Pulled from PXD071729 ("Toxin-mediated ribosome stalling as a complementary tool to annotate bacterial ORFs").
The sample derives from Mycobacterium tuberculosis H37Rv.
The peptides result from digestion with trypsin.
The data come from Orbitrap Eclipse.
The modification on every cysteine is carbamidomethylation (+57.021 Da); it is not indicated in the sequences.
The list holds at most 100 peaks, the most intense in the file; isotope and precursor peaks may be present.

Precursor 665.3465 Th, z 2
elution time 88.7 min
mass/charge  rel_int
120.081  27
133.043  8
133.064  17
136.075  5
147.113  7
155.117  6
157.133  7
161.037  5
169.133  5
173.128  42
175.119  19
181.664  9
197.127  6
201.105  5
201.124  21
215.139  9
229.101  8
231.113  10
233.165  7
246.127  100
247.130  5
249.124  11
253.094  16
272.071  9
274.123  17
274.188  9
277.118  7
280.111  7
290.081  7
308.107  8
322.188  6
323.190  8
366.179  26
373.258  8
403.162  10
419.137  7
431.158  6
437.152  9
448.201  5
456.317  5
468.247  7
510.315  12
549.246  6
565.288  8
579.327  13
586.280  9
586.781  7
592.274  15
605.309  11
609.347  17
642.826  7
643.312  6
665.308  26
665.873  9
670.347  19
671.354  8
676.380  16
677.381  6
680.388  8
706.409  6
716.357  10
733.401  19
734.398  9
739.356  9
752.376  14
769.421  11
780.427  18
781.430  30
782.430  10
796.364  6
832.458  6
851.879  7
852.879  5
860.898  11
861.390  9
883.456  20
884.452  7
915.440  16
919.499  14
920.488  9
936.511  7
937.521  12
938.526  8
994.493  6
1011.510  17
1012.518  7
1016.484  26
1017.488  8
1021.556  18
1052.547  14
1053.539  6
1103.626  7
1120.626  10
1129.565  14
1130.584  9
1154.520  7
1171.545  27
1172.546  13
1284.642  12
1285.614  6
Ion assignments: 147.113 y1, 468.247 y4, 605.309 y5, 752.376 y6, 915.440 y7, 1016.484 y8, 1129.565 y9, 565.288 y9²⁺, 201.124 b2, 173.128 a2, 120.081 Imm-F, 136.075 Imm-Y, 1017.488 y8+i
Likeliest peptide: SLLTYFHYASK (99%)
Precursor error: +1.5 ppm | Bonds covered: 7 of 10 | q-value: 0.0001 | Source protein: Possible exported protein (Rv0633c, P96923) | Protein positions: 216-226 | Order taken from the database: S1-L2, Y8-S10
Further peaks fit a co-eluting peptide: CIECFLCQNVCHVVR (3+, m/z 665.30): 175.119 y1, 274.123 b2, 274.188 y2, 373.258 y3, 403.162 b3, 510.315 y4, 670.347 y5, 769.421 y6, 883.456 y7, 1011.510 y8, 1171.545 y9